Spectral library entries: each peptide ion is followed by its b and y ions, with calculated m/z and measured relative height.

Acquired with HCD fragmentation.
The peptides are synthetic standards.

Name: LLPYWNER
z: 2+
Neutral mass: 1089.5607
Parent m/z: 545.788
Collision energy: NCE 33
# Mass,Int.,Ion
175.12,13,y1+
227.18,10,b2+
302.65,1,y4++
304.16,3,y2+
384.18,2,y5++
418.20,13,y3+
432.70,60,y6++
489.25,1,y7++
604.28,75,y4+
673.37,1,b5+
767.35,64,y5+
864.40,100,y6+
977.48,2,y7+
//

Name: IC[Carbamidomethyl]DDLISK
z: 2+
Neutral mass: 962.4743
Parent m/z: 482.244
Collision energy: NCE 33
# Mass,Int.,Ion
147.11,21,y1+
234.14,42,y2+
274.12,10,b2+
347.23,23,y3+
389.15,2,b3+
425.70,5,y7++
460.31,15,y4+
504.18,57,b4+
575.34,16,y5+
617.26,14,b5+
690.37,42,y6+
730.34,18,b6+
850.40,100,y7+
//

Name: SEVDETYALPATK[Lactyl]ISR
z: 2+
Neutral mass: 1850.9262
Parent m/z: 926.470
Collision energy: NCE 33
# Mass,Int.,Ion
175.12,9,y1+
217.08,23,b2+
262.15,6,y2+
316.15,4,b3+
375.24,2,y3+
431.18,4,b4+
560.22,2,b5+
575.35,2,y4+
661.27,2,b6+
676.40,2,y5+
747.44,2,y6+
844.49,100,y7+
895.37,2,b8+
957.57,29,y8+
1028.61,36,y9+
1191.67,26,y10+
1292.72,15,y11+
1421.76,4,y12+
1536.79,6,y13+
//

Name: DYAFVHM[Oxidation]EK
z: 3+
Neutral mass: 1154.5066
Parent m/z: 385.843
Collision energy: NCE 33
# Mass,Int.,Ion
147.11,50,y1+
212.10,6,y3++
276.16,8,y2+
279.10,11,b2+
280.63,35,y4++
330.16,29,y5++
403.70,19,y6++
423.19,62,y3+
439.22,15,y7++
560.25,100,y4+
659.32,42,y5+
806.39,8,y6+
//

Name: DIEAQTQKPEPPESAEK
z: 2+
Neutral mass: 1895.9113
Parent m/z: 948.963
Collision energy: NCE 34
# Mass,Int.,Ion
147.11,19,y1+
229.12,29,b2+
276.16,12,y2+
347.19,15,y3+
358.16,42,b3+
429.20,16,b4+
434.22,15,y4+
658.30,10,b6+
757.37,100,y7+
983.47,42,y9+
//

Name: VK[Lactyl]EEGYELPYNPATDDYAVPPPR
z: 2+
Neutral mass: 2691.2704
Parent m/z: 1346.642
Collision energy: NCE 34
# Mass,Int.,Ion
175.12,27,y1+
300.19,11,b2+
369.22,9,y3+
429.23,7,b3+
466.28,100,y4+
565.35,4,y5+
799.45,11,y7+
914.47,10,y8+
1298.64,25,y12+
1412.68,5,y13+
1575.74,5,y14+
1672.80,22,y15+
1785.88,5,y16+
//

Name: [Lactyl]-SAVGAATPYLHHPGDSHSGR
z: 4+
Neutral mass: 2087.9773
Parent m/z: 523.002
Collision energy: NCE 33
# Mass,Int.,Ion
175.12,4,y1+
228.62,2,y4++
232.14,2,y2+
272.14,7,y5++
317.15,1,y9+++
319.17,7,y3+
329.65,1,y6++
358.16,1,y7++
362.83,1,y10+++
400.53,2,y11+++
406.69,40,y8++
454.88,2,y12+++
456.23,4,y4+
475.22,15,y9++
487.23,36,y13+++
520.91,10,y14+++
543.26,22,y5+
543.74,17,y10++
544.59,1,y15+++
545.26,1,b16+++
587.28,1,y17+++
600.29,13,y11++
630.31,2,b7+
658.29,4,y6+
681.82,15,y12++
715.31,10,y7+
730.34,85,y13++
780.87,16,y14++
812.36,100,y8+
816.39,10,y15++
817.38,3,b16++
949.42,31,y9+
1086.48,10,y10+
1199.57,3,y11+
1362.63,1,y12+
1459.68,1,y13+
//

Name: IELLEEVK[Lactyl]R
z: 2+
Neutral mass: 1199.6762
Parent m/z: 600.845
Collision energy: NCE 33
# Mass,Int.,Ion
175.12,25,y1+
243.13,100,b2+
356.22,23,b3+
375.24,7,y2+
423.24,1,y6++
474.30,13,y3+
603.35,30,y4+
732.39,85,y5+
845.47,75,y6+
958.56,78,y7+
1026.57,2,b8+
1087.60,23,y8+
//

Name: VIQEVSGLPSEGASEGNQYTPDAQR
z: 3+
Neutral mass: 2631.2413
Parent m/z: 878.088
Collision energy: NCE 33
# Mass,Int.,Ion
175.12,22,y1+
213.16,9,b2+
293.65,6,y5++
303.18,9,y2+
341.22,20,b3+
374.21,37,y3+
470.26,23,b4+
489.24,8,y4+
569.33,8,b5+
586.29,100,y5+
656.36,2,b6+
687.34,53,y6+
713.38,11,b7+
826.47,12,b8+
850.41,56,y7+
903.90,15,y17++
960.44,5,y18++
978.46,13,y8+
1092.51,11,y9+
1149.53,35,y10+
1278.57,12,y11+
1365.60,15,y12+
1493.66,9,y14+
1709.74,3,y16+
1806.79,3,y17+
//

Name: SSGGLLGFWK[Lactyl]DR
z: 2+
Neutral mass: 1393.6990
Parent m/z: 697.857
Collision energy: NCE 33
# Mass,Int.,Ion
175.07,4,b2+
175.12,18,y1+
232.09,1,b3+
289.11,14,b4+
290.15,3,y2+
402.20,12,b5+
490.26,8,y3+
497.26,4,y7++
515.28,2,b6+
676.34,21,y4+
823.41,17,y5+
880.43,100,y6+
993.52,55,y7+
1106.60,5,y8+
1163.62,5,y9+
1220.64,10,y10+
//

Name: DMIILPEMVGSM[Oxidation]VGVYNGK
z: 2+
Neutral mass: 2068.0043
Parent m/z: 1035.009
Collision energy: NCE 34
# Mass,Int.,Ion
147.11,3,y1+
204.13,4,y2+
247.07,76,b2+
318.18,9,y3+
360.16,100,b3+
473.24,25,b4+
481.24,12,y4+
580.31,3,y5+
586.33,2,b5+
637.33,12,y6+
736.40,3,y7+
742.35,3,y14++
970.47,4,y9+
1027.49,12,y10+
1126.56,4,y11+
1257.60,3,y12+
1483.69,17,y14+
//

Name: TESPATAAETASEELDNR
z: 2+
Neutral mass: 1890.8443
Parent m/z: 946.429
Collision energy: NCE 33
# Mass,Int.,Ion
175.12,8,y1+
231.10,27,b2+
289.16,62,y2+
318.13,13,b3+
404.19,8,y3+
415.18,3,b4+
486.22,4,b5+
517.27,13,y4+
587.27,3,b6+
646.32,15,y5+
658.30,5,b7+
703.82,1,y13++
729.34,4,b8+
739.34,1,y14++
775.36,12,y6+
787.87,13,y15++
831.38,3,y16++
858.38,2,b9+
862.39,39,y7+
933.43,39,y8+
1034.47,68,y9+
1163.52,69,y10+
1234.55,100,y11+
1305.59,68,y12+
1406.64,47,y13+
1477.68,18,y14+
1574.73,18,y15+
1661.76,6,y16+
//